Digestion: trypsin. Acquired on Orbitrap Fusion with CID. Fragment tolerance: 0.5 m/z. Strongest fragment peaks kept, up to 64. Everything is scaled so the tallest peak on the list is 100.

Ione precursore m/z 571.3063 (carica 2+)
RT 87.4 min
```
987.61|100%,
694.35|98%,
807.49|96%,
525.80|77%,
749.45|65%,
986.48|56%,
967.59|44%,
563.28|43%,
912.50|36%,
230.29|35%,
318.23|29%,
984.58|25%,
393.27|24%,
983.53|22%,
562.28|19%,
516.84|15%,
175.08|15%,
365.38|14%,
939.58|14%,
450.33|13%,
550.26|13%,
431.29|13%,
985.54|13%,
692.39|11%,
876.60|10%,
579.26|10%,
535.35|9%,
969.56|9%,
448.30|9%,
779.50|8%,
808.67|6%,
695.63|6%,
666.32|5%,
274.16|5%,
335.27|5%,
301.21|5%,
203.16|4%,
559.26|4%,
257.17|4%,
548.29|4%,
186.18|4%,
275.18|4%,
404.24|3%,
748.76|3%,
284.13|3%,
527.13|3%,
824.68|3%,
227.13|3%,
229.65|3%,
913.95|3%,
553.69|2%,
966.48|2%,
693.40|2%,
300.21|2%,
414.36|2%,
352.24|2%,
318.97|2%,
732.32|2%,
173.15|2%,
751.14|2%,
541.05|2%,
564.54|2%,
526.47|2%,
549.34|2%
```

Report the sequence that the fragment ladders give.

The precursor, m/z 571.3063 with charge state 2+, has neutral mass 1140.598 Da.

The y ladder begins at 19.018 (water plus a proton) and is read from the C-terminus:
y1 175.08: +156.06 = R
y2 335.27: +160.19 = C(+57.02)
y3 448.30: +113.03 = L/I
y4 579.26: +130.96 = M
y5 692.39: +113.13 = L/I
y6 749.45: +57.06 = G
Intact peptide (MH+) less the final y ion: 392.16 = Y with the terminal +229.16

b ladder from the N-terminus, baseline proton = 1.007:
b1 393.27: +392.26 = Y with the terminal +229.16
b2 450.33: +57.06 = G
b3 563.28: +112.95 = L/I
b4 694.35: +131.07 = M
b5 807.49: +113.14 = L/I
b6 967.59: +160.10 = C(+57.02)
End of the b ladder to MH+ - H2O: 156.00 = R

Match = (tmt)-YGLMLC(cam)R, mass (calc.) = 1140.599 Da. The steps do not tell L from I, so the letters chosen there are not shown by the ladders.

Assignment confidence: confident
What each peak is: y1 = 175.08, y2-NH3 = 318.23, y2 = 335.27, a1 = 365.38, b1 = 393.27, y3-NH3 = 431.29, y3 = 448.30, b2 = 450.33, a3 = 535.35, b3 = 563.28, y4 = 579.26, y5 = 692.39, y5 iso1 = 693.40, b4 = 694.35, y6 = 749.45, a5 = 779.50, b5 = 807.49, b5 iso1 = 808.67, b6 = 967.59